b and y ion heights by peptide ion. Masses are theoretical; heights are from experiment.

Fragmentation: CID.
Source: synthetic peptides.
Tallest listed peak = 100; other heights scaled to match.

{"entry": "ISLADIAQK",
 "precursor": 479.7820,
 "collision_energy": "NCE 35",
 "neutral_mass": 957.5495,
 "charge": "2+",
 "mz": [147.1128, 201.1234, 275.1714, 314.2074, 346.2085, 379.7240, 385.2445, 423.2400, 459.2926, 500.2715, 574.3195, 613.3555, 645.3566, 684.3926, 758.4407, 812.4512, 845.4727],
 "intensity": [2, 27, 3, 4, 7, 25, 10, 3, 8, 5, 32, 4, 60, 3, 100, 8, 34],
 "annotation": ["y1", "b2", "y2", "b3", "y3", "y7(2+)", "b4", "y8(2+)", "y4", "b5", "y5", "b6", "y6", "b7", "y7", "b8", "y8"]}

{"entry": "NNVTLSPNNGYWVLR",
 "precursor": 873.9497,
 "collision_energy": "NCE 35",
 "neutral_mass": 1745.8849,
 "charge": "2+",
 "mz": [288.2030, 328.1616, 387.2714, 429.2092, 454.2429, 542.2933, 559.7907, 573.3508, 603.3067, 629.3253, 659.8488, 710.3726, 726.3781, 736.4141, 759.9068, 793.4355, 816.9283, 840.4210, 907.4785, 954.4639, 1011.4854, 1021.5214, 1118.5741, 1174.5487, 1205.6062, 1318.6902, 1360.6281, 1419.7379, 1459.6964, 1518.8064, 1572.7805],
 "intensity": [5, 16, 8, 9, 4, 9, 5, 16, 4, 23, 3, 4, 3, 5, 9, 9, 7, 4, 3, 7, 4, 5, 97, 8, 100, 20, 3, 31, 5, 1, 8],
 "annotation": ["y2", "b3", "y3", "b4", "y7(2+)", "b5", "y9(2+)", "y4", "y10(2+)", "b6", "y11(2+)", "y12(2+)", "b7", "y5", "y13(2+)", "y6", "y14(2+)", "b8", "y7", "b9", "b10", "y8", "y9", "b11", "y10", "y11", "b12", "y12", "b13", "y13", "b14"]}

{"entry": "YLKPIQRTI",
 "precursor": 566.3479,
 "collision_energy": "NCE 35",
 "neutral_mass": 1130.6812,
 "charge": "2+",
 "mz": [277.1547, 364.2267, 372.2262, 389.2507, 405.2496, 428.2742, 450.2767, 484.8162, 500.8005, 502.3024, 517.3093, 615.3865, 630.3933, 727.4461, 855.5411],
 "intensity": [4, 3, 2, 2, 2, 41, 2, 3, 11, 2, 3, 2, 2, 100, 8],
 "annotation": ["b2", "y6(2+)", "b6(2+)", "y3", "b3", "y7(2+)", "b7(2+)", "y8(2+)", "b8(2+)", "b4", "y4", "b5", "y5", "y6", "y7"]}

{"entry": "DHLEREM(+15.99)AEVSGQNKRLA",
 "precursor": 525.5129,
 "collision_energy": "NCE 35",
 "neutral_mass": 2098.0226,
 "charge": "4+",
 "mz": [253.0931, 301.1927, 359.2401, 366.1772, 376.4977, 390.6854, 393.7327, 437.2487, 438.5312, 464.2031, 483.5769, 486.7829, 487.3351, 499.7216, 535.6106, 551.3042, 564.2429, 578.6248, 580.9372, 586.8228, 601.3780, 613.7772, 616.3195, 632.9709, 657.2932, 660.3405, 670.6656, 685.8039, 786.4581, 873.4901],
 "intensity": [39, 4, 7, 13, 4, 2, 7, 7, 4, 4, 6, 17, 19, 17, 11, 6, 11, 100, 2, 7, 15, 9, 78, 4, 15, 6, 2, 4, 2, 4],
 "annotation": ["b2", "y5(2+)", "y3", "b3", "b9(3+)", "b6(2+)", "y7(2+)", "y8(2+)", "b11(3+)", "b7(2+)", "y13(3+)", "y9(2+)", "y4", "b8(2+)", "y14(3+)", "y10(2+)", "b9(2+)", "y15(3+)", "b15(3+)", "y11(2+)", "y5", "b10(2+)", "y16(3+)", "b16(3+)", "b11(2+)", "y12(2+)", "b17(3+)", "b12(2+)", "y7", "y8"]}

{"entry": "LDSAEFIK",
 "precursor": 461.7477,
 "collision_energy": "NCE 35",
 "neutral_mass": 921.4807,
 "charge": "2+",
 "mz": [147.1128, 229.1183, 260.1969, 316.1503, 347.6921, 387.1874, 407.2653, 516.2300, 536.3079, 607.3450, 663.2985, 694.3770, 776.3825, 809.4039],
 "intensity": [4, 45, 2, 5, 2, 2, 6, 1, 16, 11, 2, 100, 6, 18],
 "annotation": ["y1", "b2", "y2", "b3", "y6(2+)", "b4", "y3", "b5", "y4", "y5", "b6", "y6", "b7", "y7"]}

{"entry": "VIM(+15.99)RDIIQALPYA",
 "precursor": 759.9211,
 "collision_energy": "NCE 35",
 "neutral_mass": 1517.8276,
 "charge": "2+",
 "mz": [253.1183, 350.1711, 463.2551, 528.7972, 534.2922, 585.3392, 633.8655, 662.3508, 715.3972, 744.4073, 775.4349, 857.4913, 985.5499, 1056.5870, 1169.6711],
 "intensity": [2, 46, 6, 11, 1, 12, 5, 4, 4, 2, 1, 6, 4, 11, 100],
 "annotation": ["y2", "y3", "y4", "b9(2+)", "y5", "b10(2+)", "b11(2+)", "y6", "b12(2+)", "b6", "y7", "b7", "b8", "b9", "b10"]}

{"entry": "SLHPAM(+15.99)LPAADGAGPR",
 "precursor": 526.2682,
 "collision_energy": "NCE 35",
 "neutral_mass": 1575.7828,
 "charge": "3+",
 "mz": [169.5948, 175.1190, 200.6188, 201.1234, 229.1295, 272.1717, 286.6430, 322.1616, 327.1574, 329.1932, 338.1823, 357.6801, 383.6995, 400.2303, 406.2065, 432.2258, 435.2350, 457.2518, 462.7485, 467.7444, 503.2629, 506.2722, 560.7764, 572.2787, 589.2872, 620.3112, 624.8057, 643.3158, 653.3076, 688.8406, 701.8428, 714.3529, 766.3916, 811.4057, 924.4897, 934.4815, 1005.5186],
 "intensity": [2, 3, 6, 3, 3, 4, 2, 2, 8, 28, 5, 2, 39, 10, 100, 15, 3, 25, 11, 27, 50, 1, 38, 33, 27, 6, 43, 29, 21, 4, 2, 13, 54, 34, 1, 3, 2],
 "annotation": ["b3(2+)", "y1", "y4(2+)", "b2", "y5(2+)", "y2", "y6(2+)", "y7(2+)", "b6(2+)", "y3", "b3", "y8(2+)", "b7(2+)", "y4", "y9(2+)", "b8(2+)", "b4", "y5", "y10(2+)", "b9(2+)", "b10(2+)", "b5", "b11(2+)", "y6", "b12(2+)", "y13(2+)", "b13(2+)", "y7", "b6", "y14(2+)", "b15(2+)", "y8", "b7", "y9", "y10", "b9", "b10"]}

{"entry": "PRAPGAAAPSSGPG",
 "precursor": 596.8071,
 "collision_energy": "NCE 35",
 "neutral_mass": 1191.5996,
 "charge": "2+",
 "mz": [173.0921, 230.1135, 254.1611, 311.1770, 317.1456, 325.1983, 395.2219, 479.2725, 482.2540, 501.2303, 510.7647, 548.2807, 550.3096, 559.2911, 572.2675, 621.3467, 643.3046, 692.3839, 789.4366, 868.4159, 876.4686, 939.4531, 963.5007, 1020.5221],
 "intensity": [4, 6, 5, 1, 2, 6, 2, 4, 4, 87, 12, 17, 8, 7, 18, 17, 2, 100, 2, 11, 9, 4, 12, 30],
 "annotation": ["y2", "y3", "b2", "b7(2+)", "y4", "b3", "b9(2+)", "b5", "b11(2+)", "y6", "b12(2+)", "y13(2+)", "b6", "b13(2+)", "y7", "b7", "y8", "b8", "b9", "y11", "b10", "y12", "b11", "b12"]}

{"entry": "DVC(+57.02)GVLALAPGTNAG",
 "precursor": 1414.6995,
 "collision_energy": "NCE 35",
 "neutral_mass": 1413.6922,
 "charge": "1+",
 "mz": [516.2413, 587.2784, 700.3624, 715.3444, 771.3995, 828.4284, 884.4836, 899.4655, 996.5182, 1040.5735, 1053.5398, 1154.5874, 1200.6041, 1268.6304, 1339.6675],
 "intensity": [47, 33, 6, 9, 4, 21, 4, 100, 2, 1, 2, 12, 4, 10, 37],
 "annotation": ["y6", "y7", "y8", "b7", "y9", "b8", "y10", "b9", "b10", "y12", "b11", "b12", "y13", "b13", "b14"]}

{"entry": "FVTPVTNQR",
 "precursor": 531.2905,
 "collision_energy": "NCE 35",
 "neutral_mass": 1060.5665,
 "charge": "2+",
 "mz": [247.1441, 303.1775, 348.1918, 357.6983, 408.2221, 417.2205, 518.2681, 544.3130, 617.3365, 645.3607, 714.3893, 815.4370],
 "intensity": [29, 6, 49, 24, 97, 3, 8, 2, 5, 1, 100, 55],
 "annotation": ["b2", "y2", "b3", "y6(2+)", "y7(2+)", "y3", "y4", "b5", "y5", "b6", "y6", "y7"]}